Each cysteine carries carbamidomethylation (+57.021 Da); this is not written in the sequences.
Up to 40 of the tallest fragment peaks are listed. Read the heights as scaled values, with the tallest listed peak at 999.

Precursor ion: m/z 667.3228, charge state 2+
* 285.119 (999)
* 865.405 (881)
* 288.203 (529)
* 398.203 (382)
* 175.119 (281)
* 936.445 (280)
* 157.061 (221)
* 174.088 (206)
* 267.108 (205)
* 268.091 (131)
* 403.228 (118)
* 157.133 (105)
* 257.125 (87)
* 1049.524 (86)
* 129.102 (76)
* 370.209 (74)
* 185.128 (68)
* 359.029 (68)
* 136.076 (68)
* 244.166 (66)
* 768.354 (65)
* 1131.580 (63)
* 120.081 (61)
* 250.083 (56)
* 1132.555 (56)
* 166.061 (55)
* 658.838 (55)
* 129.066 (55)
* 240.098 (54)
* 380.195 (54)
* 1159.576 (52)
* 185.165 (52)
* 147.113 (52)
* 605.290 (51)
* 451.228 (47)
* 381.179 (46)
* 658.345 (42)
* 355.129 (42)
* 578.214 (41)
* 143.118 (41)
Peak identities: a(1) (129.066), imm. Y (136.076), b(1) (157.061), int LA-CO (157.133), y(1) (175.119), int LA (185.128), a(2) (257.125), b(2)-H2O (267.108), b(2)-NH3 (268.091), b(2) (285.119), y(2) (288.203), a(3) (370.209), b(3)-H2O (380.195), b(3)-NH3 (381.179), b(3) (398.203), y(3) (403.228), b(4)-H2O (451.228), y(5) (605.290), y(6) (768.354), y(7) (865.405), y(8) (936.445), y(9) (1049.524), y(10)-H2O (1159.576)
What it could be:
* (fo)-QQLAPYSDDLR - 0.80
* other - 0.20

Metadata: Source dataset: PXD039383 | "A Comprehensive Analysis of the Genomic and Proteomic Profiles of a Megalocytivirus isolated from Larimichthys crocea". The sample was sourced from Megalocytivirus sp. Recorded for this sample: strain: FD201807; material: supernatant of virus-infected cells; genome: OQ475017. The protease used was trypsin. Fragment spectra were generated by HCD and measured on Q Exactive HF.